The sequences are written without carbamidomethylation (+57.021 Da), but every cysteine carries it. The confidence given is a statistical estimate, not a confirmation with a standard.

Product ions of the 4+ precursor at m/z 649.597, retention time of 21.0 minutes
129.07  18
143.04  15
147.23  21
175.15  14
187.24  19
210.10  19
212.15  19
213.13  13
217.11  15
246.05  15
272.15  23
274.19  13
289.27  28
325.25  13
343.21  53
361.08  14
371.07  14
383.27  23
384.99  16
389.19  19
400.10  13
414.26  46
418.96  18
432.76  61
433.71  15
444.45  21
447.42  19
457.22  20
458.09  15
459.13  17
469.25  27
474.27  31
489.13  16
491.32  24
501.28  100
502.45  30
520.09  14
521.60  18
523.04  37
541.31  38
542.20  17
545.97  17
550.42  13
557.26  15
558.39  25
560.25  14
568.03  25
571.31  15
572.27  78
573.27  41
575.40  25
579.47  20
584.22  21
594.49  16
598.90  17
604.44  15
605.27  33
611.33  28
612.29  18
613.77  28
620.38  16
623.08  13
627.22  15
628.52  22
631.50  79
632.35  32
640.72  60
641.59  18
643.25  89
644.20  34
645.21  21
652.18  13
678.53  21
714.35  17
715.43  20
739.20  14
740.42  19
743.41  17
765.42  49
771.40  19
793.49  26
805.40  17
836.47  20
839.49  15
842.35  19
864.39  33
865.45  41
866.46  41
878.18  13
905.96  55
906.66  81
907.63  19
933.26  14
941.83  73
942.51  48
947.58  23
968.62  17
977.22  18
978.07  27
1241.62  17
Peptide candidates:
#1 AAGRLPAQVPGAHQPSASGGAAAASAAPR	0.99
Molecular formula: C109H179N39O35
Bonds covered: 16 of 28
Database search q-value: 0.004
Observed mass: 2594.359 Da
Peptide ends: one end was not made by the enzyme
Residues the ladder does not order: G3-L5, P6-Q8, P10-Q14, P15-A17, S18-G19
Fragment ions:
y5 501.28
y7 643.25
y6 572.27
b21 2+ 941.83
b9 2+ 432.76
b20 2+ 905.96
y3 343.21
b8 765.42
y4 414.26
y7 iso1 644.20
b9 864.39
y5 iso1 502.45
b5 469.25
y2 272.15
b8 2+ 383.27
y10 842.35
b22 2+ 977.22
b17 2+ 805.40
y15 1241.62
y8 714.35
b7-NH3 620.38
b2 143.04
y1 175.15

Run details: Sample origin: Sus scrofa domesticus. Sample conditions: strain: Duroc; material: seminal plasma extracellular vesicles; method: nano-LC C18, Orbitrap Fusion Lumos, positive mode, data-dependent acquisition. The peptides come from proteins digested with trypsin. Method used for fragmentation: HCD. Fragment m/z values are accurate only to about 0.5.